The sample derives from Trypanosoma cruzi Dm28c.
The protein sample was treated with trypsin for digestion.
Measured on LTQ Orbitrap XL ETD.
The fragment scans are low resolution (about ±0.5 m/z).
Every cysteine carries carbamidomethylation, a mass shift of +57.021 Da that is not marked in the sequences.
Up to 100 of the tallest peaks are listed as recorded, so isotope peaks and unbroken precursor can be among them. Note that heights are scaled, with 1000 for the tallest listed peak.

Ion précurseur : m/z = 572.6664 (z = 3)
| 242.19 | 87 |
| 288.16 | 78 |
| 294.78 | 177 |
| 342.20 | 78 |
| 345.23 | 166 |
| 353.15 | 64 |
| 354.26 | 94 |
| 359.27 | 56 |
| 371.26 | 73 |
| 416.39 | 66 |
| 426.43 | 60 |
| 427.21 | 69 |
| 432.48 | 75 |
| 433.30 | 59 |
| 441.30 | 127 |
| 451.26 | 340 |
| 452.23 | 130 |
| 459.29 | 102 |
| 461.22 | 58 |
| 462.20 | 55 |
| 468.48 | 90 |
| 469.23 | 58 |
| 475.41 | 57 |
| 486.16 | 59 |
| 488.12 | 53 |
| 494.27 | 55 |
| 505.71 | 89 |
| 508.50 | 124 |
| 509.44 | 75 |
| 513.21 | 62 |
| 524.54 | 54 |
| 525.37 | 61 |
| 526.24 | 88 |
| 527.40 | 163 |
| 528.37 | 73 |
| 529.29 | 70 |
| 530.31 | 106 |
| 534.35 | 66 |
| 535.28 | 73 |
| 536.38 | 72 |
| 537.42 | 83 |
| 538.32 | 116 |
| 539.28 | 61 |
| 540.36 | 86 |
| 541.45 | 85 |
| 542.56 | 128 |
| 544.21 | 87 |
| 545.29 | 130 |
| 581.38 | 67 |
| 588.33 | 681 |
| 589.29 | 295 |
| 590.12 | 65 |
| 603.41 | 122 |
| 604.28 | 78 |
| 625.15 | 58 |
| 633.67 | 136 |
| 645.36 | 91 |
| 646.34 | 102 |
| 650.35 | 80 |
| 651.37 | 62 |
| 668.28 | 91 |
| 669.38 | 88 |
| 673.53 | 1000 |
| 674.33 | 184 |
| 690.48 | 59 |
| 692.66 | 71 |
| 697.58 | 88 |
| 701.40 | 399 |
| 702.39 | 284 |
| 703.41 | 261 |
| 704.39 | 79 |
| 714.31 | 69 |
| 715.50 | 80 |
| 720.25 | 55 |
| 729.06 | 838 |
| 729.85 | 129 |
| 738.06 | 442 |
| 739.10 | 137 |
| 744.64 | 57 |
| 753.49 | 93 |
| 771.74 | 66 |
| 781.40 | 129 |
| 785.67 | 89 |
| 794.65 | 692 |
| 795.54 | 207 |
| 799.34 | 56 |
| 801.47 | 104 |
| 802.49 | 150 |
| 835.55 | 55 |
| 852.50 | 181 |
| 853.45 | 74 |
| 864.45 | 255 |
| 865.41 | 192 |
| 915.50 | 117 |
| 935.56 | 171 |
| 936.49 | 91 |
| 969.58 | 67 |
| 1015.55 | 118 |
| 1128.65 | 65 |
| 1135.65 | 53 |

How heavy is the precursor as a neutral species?
Computed: 1714.977 Da. Method: (m/z − 1.00728) × 3.

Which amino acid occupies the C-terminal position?
Arginine, symbol R.

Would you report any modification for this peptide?
Negative.

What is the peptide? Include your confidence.
KIEPLSLAYLHYLR (confidence 99%)

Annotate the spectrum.
y11++ 673.53 | y12-H2O++ 729.06 | y13++ 794.65 | y4+ 588.33 | y12++ 738.06 | y5+ 701.40 | y3+ 451.26 | y4+ isotope 589.29 | y6+ 864.45 | b8+ 852.50 | y4++ 294.78 | y7+ 935.56 | b11++ 633.67 | y3+ isotope 452.23 | b7+ 781.40 | b9++ 508.50 | b9+ 1015.55 | y13+++ 530.31 | y7+ isotope 936.49 | b6+ 668.28 | y7++ 468.48 | b2+ 242.19 | b6-H2O+ 650.35 | y2+ 288.16 | b8+ isotope 853.45 | b3+ 371.26 | b5+ 581.38 | b10+ 1128.65 | y9+ 1135.65

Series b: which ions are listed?
b2, b3, b5, b6, b7, b8, b9, b10 and b11.

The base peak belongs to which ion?
m/z 673.53 represents y11++, namely the last 11 residues (PLSLAYLHYLR), charge 2+.